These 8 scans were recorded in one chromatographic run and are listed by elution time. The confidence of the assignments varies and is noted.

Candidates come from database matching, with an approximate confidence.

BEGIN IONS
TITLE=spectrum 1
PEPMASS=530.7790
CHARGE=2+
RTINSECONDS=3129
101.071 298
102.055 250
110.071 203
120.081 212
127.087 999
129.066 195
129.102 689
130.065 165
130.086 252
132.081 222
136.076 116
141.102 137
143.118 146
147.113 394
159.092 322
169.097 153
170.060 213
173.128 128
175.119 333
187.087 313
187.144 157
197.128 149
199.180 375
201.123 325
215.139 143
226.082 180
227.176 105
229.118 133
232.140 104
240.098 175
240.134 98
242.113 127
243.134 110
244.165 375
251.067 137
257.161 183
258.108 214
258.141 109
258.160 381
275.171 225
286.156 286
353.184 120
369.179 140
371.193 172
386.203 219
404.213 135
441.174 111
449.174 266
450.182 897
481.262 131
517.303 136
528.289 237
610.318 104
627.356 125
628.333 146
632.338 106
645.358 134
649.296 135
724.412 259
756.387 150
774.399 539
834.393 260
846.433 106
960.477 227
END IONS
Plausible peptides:
1. VWEQLEQK at M+1: 0.99
Peak labels: 101.07 immonium Q | 102.06 immonium E | 129.10 y1-H2O+ | 130.09 y1-NH3+ | 147.11 y1+ | 159.09 immonium W | 257.16 y2-H2O+ | 258.16 a2+ | 275.17 y2+ | 286.16 b2+ | 353.18 EQL-H2O internal | 371.19 EQL internal | 386.20 y3-H2O+ | 404.21 y3+ | 517.30 y4+ | 628.33 y5-NH3+ | 645.36 y5+ | 756.39 y6-H2O+ | 774.40 y6+ | 960.48 y7+

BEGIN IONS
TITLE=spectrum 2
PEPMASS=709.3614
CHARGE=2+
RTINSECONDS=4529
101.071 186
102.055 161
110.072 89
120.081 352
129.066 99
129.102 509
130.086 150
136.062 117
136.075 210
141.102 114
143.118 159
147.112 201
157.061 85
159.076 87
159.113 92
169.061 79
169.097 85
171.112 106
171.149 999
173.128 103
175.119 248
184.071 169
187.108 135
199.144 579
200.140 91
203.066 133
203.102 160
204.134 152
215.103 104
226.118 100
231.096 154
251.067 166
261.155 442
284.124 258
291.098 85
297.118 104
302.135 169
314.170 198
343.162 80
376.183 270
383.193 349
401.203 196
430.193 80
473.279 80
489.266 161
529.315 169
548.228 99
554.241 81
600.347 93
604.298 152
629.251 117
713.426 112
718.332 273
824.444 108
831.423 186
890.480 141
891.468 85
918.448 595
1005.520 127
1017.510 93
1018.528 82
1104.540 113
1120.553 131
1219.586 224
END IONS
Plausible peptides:
1. VVDSVSLNDLD[Carbamidomethyl]GK: 0.70
Peak labels: 129.10 y1-H2O+ | 130.09 y1-NH3+ | 147.11 y1+ | 171.15 a2+ | 187.11 y2-NH3+ | 199.14 b2+ | 203.07 DS internal | 204.13 y2+ | 215.10 VD internal | 284.12 VDS-H2O internal | 302.14 VDS internal | 314.17 b3+ | 343.16 LND internal | 376.18 y3+ | 383.19 b4-H2O+ | 401.20 b4+ | 430.19 SLND internal | 489.27 y4+ | 604.30 y5+ | 718.33 y6+ | 831.42 y7+ | 918.45 y8+ | 1017.51 y9+ | 1104.54 y10+ | 1219.59 y11+

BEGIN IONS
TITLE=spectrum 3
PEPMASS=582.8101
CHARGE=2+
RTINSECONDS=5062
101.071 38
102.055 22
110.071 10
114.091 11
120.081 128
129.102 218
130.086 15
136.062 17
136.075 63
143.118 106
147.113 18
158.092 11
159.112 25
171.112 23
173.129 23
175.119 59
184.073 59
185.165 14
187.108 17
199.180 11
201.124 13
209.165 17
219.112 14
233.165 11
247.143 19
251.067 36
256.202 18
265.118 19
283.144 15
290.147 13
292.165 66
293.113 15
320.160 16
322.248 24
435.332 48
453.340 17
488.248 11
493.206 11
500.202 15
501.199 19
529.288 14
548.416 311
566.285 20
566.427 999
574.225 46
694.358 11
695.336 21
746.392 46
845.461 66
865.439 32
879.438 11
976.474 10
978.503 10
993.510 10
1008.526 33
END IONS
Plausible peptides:
1. GLQGLEYLDR at M+1: 0.90
Peak labels: 101.07 immonium Q | 102.06 immonium E | 136.08 immonium Y | 143.12 a2+ | 158.09 y1-NH3+ | 171.11 b2+ | 175.12 y1+ | 290.15 y2+ | 488.25 y8-H2O++ | 695.34 y5+ | 865.44 y7+ | 976.47 y8-NH3+

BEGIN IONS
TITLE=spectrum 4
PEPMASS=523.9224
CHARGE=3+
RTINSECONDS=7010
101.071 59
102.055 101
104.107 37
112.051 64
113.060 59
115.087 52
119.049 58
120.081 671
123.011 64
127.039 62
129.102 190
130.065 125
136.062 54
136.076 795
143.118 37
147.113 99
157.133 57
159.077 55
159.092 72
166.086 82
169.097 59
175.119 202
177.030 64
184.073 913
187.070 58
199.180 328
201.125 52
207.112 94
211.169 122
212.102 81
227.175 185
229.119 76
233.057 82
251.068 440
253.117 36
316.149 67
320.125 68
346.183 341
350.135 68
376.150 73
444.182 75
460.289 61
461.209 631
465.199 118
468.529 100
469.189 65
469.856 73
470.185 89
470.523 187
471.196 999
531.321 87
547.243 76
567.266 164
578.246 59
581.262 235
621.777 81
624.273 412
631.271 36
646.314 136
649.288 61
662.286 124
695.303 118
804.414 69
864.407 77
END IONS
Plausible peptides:
1. LLIDSFDAAYN[Deamidated]GNR: 0.98
Peak labels: 120.08 immonium F | 136.08 immonium Y | 175.12 y1+ | 199.18 a2+ | 227.18 b2+ | 316.15 IDS internal | 346.18 y3+ | 350.14 DSF internal | 444.18 y4-NH3+ | 461.21 y4+ | 624.27 y5+ | 695.30 y6+ | 804.41 b7+

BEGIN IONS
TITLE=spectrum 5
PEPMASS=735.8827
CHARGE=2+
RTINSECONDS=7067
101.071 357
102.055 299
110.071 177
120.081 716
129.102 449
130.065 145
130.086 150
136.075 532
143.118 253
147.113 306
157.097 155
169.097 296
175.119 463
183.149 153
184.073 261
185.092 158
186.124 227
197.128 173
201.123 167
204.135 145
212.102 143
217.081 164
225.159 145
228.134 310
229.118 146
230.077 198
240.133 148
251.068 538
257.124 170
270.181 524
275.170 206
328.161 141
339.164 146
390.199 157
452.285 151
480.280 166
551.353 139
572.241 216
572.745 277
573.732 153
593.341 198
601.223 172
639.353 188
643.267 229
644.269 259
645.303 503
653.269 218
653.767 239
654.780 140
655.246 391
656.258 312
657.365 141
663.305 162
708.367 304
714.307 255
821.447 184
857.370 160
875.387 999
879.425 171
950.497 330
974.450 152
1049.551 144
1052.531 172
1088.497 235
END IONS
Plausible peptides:
1. VGLLNVPDW[Oxidation]ADAGK: 0.75
Peak labels: 129.10 a2+ | 130.09 y1-NH3+ | 147.11 y1+ | 157.10 b2+ | 186.12 y2-H2O+ | 204.14 y2+ | 270.18 b3+ | 275.17 y3+ | 390.20 y4+ | 480.28 b5-NH3+ | 601.22 PDW[Oxidation]AD internal | 645.30 y6-H2O+ | 663.31 y6+ | 857.37 y8-H2O+ | 875.39 y8+ | 974.45 y9+ | 1088.50 y10+

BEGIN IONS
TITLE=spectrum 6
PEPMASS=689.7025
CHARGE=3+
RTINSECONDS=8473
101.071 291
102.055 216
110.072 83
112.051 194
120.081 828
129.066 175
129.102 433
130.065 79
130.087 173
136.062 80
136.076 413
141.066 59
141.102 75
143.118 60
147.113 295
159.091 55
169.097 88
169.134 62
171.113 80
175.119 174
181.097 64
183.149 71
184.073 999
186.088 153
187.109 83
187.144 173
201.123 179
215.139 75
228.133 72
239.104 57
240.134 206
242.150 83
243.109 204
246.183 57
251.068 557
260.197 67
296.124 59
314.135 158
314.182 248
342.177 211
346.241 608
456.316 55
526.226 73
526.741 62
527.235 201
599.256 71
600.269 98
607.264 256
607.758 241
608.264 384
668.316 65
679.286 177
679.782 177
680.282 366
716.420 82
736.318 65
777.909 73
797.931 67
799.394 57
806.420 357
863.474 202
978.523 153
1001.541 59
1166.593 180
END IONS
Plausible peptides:
1. GAGGVIGPNETLHFDVELLK at M+1: 0.99
Peak labels: 101.07 a2+ | 102.06 immonium E | 110.07 immonium H | 120.08 immonium F | 129.07 b2+ | 129.10 y1-H2O+ | 130.09 y1-NH3+ | 147.11 y1+ | 186.09 b3+ | 187.14 y3++ | 243.11 b4+ | 260.20 y2+ | 314.18 a5+ | 342.18 b5+ | 716.42 y6+ | 777.91 y13++ | 806.42 y14++

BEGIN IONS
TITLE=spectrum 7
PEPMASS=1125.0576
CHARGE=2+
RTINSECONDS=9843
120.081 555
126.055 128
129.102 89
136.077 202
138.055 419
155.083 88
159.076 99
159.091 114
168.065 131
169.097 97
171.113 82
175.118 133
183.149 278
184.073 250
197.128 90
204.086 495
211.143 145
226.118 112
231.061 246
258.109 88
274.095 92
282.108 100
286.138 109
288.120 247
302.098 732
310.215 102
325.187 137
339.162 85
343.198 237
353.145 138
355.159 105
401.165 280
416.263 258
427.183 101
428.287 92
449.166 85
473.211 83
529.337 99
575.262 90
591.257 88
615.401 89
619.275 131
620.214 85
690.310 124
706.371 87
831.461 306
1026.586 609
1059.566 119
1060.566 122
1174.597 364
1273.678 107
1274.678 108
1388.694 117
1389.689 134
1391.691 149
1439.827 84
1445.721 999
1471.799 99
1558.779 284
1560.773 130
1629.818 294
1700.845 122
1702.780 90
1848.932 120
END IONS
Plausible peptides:
1. DDAVFAALGDVDEVNSTLGLAR at M+1: 0.99
Peak labels: 120.08 immonium F | 171.11 AV internal | 175.12 y1+ | 231.06 b2+ | 286.14 DAV internal | 302.10 b3+ | 401.17 b4+ | 416.26 y4+ | 529.34 y5+ | 619.28 b6+ | 690.31 b7+ | 831.46 y8+ | 1059.57 y10+ | 1060.57 y10+ 13C | 1174.60 y11+ | 1273.68 y12+ | 1274.68 y12+ 13C | 1388.69 y13+ | 1389.69 y13+ 13C | 1445.72 y14+ | 1558.78 y15+ | 1629.82 y16+

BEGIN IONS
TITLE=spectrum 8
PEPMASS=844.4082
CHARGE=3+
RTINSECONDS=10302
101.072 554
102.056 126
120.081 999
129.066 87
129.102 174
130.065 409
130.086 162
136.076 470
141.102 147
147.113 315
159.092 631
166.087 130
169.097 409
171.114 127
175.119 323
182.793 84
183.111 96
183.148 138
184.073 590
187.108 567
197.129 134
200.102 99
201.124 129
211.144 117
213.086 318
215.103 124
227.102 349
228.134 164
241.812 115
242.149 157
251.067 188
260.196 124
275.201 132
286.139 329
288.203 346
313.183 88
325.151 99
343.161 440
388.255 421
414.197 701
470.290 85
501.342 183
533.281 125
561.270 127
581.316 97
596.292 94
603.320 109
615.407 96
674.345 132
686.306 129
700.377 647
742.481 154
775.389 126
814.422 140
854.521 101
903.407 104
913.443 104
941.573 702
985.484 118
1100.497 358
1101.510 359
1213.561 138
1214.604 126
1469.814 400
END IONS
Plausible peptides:
1. DGLQVELPDYWLDNGNPWEIR at M+2: 0.90
Peak labels: 101.07 immonium Q | 102.06 immonium E | 136.08 immonium Y | 159.09 immonium W | 175.12 y1+ | 286.14 b3+ | 288.20 y2+ | 343.16 LDN internal | 414.20 b4+ | 603.32 y4+ | 700.38 y5+ | 814.42 y6+ | 985.48 y8+

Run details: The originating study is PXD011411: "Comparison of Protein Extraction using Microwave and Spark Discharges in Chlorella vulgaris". In terms of species, the sample is from Chlorella vulgaris. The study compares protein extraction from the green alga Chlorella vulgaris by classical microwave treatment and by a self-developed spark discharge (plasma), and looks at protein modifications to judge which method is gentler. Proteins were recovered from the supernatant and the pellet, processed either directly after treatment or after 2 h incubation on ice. Pellets bead-homogenised in TRIS/NaCl/TCEP buffer with CHAPS rinse; acetone precipitation, TCEP reduction, iodoacetamide alkylation, trypsin digestion, C18 stage-tip desalting; nano-LC reversed-phase C18 245 min gradient on Q Exactive, DDA Top10 HCD, label-free. Sample details: material: whole cells; treatment: spark discharge; extract: pellet; time: directly processed. Protease for the digest: trypsin. How were the spectra acquired? On Q Exactive, using HCD.